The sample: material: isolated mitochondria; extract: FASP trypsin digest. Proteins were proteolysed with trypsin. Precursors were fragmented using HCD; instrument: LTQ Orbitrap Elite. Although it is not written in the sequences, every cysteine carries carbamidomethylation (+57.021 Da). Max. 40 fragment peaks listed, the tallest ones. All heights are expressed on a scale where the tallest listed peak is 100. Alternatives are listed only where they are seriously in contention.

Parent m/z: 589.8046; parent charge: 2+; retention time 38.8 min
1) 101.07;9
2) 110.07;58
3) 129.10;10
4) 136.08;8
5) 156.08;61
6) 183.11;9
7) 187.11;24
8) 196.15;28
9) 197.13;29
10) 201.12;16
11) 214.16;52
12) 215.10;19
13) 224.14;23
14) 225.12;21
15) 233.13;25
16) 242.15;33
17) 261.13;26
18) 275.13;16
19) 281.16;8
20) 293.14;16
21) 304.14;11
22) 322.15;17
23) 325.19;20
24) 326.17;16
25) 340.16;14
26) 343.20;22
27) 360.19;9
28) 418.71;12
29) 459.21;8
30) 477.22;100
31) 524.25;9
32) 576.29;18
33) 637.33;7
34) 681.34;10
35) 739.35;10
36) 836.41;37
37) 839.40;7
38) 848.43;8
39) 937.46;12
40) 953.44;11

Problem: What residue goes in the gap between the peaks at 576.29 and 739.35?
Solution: A gap of 163.06 fits tyrosine (Y), residue mass 163.06.

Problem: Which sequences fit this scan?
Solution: QLTPYVPSHH 0.99

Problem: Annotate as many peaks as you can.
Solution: 101.07 -> a1 | 110.07 -> imm. H | 136.08 -> imm. Y | 156.08 -> y1 | 197.13 -> int(VP) | 214.16 -> a2 | 224.14 -> b2-H2O | 225.12 -> b2-NH3 | 233.13 -> int(PY-CO) | 242.15 -> b2 | 261.13 -> int(PY) | 275.13 -> y2-H2O | 293.14 -> y2 | 304.14 -> int(PSH-H2O) | 322.15 -> int(PSH) | 325.19 -> b3-H2O | 326.17 -> b3-NH3 | 343.20 -> b3 | 360.19 -> int(PYV) | 418.71 -> y7²⁺ | 459.21 -> y4-H2O | 477.22 -> y4 | 576.29 -> y5 | 681.34 -> int(PYVPSH) | 739.35 -> y6 | 836.41 -> y7 | 937.46 -> y8

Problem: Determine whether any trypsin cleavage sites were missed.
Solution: It has none.

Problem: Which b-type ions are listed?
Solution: b2 and b3.